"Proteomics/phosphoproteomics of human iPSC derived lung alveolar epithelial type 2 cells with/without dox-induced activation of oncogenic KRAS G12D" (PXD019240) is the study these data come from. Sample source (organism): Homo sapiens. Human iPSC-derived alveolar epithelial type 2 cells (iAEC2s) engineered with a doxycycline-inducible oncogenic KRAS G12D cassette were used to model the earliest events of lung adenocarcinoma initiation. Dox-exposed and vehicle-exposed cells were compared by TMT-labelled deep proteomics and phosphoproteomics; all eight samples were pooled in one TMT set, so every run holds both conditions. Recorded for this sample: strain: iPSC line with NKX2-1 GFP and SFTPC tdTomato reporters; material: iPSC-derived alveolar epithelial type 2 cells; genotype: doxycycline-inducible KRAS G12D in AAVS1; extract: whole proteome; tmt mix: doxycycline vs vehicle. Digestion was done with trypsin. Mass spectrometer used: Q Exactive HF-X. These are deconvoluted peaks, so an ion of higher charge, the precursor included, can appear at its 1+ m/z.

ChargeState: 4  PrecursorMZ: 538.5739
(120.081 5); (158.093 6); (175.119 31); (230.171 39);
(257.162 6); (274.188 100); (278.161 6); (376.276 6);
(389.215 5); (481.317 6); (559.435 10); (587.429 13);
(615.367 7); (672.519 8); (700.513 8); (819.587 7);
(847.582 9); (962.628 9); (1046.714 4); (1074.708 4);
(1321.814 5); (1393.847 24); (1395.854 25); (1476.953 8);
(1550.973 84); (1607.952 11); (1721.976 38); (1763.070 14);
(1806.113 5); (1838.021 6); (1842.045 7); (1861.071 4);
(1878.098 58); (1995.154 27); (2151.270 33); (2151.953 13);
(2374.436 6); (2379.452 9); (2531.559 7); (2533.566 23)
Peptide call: [TMT6plex]-K[TMT6plex]LFNLSK[TMT6plex]EDDVR
Reliability: 99%
Mods: a TMT 6/10/11-plex tag on the N-terminus, a TMT 6/10/11-plex tag on K1 and a TMT 6/10/11-plex tag on K7
Bond coverage: 8 of 11
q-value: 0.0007
Taxon: Homo sapiens
Observed mass: 2150.266 Da
Order not shown by the fragments: S6-D9
Explained peaks: y1 175.119 | y2 274.188 | y3 389.215 | b1 587.429 | b2 700.513 | b3 847.582 | b4(2+) 481.317 | b5 1074.708 | b9 1763.070 | b10 1878.098 | y1-17 158.093 | y2-17 257.162 | b10-17 1861.071 | a1 559.435 | a2 672.519 | a3 819.587 | a5 1046.714 | parent 2151.270 | imm. F 120.081 | whole tag 230.171